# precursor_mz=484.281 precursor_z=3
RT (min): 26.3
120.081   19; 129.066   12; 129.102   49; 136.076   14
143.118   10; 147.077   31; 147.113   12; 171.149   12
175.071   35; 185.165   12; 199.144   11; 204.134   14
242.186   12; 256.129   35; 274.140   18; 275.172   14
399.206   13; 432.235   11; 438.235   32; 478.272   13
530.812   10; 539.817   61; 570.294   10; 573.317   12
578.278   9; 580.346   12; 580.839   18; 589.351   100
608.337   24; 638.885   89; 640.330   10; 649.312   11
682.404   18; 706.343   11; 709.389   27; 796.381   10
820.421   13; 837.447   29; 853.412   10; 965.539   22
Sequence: SSVVIKQTGIYAGK (99%)
Elemental formula: C65H111N17O20 | Theoretical neutral mass: 1449.8191 Da | Matched intensity: 83% | Bonds covered: 12 of 13 | Precursor neutral mass: 1449.821 Da
Peak annotations: 147.11: y1, 204.13: y2, 275.17: y3, 438.24: y4, 608.34: y6, 709.39: y7, 837.45: y8, 965.54: y9, 539.82: y10(2+), 589.35: y11(2+), 638.89: y12(2+), 682.40: y13(2+), 175.07: b2, 274.14: b3, 129.10: y1-18, 820.42: y8-17, 530.81: y10-18(2+), 580.35: y11-18(2+), 580.84: y11-17(2+), 256.13: b3-18, 147.08: a2, 478.27: precursor-18(3+), 129.07: int. AG, 171.15: int. VV-28, 199.14: int. VV, 242.19: int. IK, 136.08: imm Y

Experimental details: Recorded for this sample: run type: standard. Fragmented by HCD. Origin: chemical peptide synthesis.